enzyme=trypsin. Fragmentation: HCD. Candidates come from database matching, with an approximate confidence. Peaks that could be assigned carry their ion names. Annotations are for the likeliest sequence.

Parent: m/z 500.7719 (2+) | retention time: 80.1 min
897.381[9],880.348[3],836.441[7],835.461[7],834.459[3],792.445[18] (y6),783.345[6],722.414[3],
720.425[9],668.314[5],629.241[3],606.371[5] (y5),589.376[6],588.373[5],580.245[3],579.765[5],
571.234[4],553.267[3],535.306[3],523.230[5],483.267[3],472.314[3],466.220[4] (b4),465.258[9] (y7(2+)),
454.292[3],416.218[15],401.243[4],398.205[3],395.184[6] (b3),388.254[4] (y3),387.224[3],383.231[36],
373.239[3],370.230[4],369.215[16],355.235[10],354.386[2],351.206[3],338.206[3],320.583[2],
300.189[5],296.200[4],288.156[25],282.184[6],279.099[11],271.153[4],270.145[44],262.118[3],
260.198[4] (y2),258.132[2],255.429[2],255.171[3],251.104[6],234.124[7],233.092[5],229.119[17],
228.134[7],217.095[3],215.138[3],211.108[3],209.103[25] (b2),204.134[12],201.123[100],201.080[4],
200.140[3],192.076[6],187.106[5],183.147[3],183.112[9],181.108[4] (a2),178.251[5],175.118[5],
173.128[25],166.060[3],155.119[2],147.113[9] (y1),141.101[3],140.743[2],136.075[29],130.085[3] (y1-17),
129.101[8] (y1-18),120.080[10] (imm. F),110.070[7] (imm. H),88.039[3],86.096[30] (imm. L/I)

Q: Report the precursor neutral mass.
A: The m/z less the proton mass (1.00728), all multiplied by 2, is 999.529 Da.

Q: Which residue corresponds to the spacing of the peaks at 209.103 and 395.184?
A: Subtraction gives 186.081, which matches the residue mass of tryptophan (W) (186.079).

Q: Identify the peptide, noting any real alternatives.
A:
1. AHWAFQLK, 99%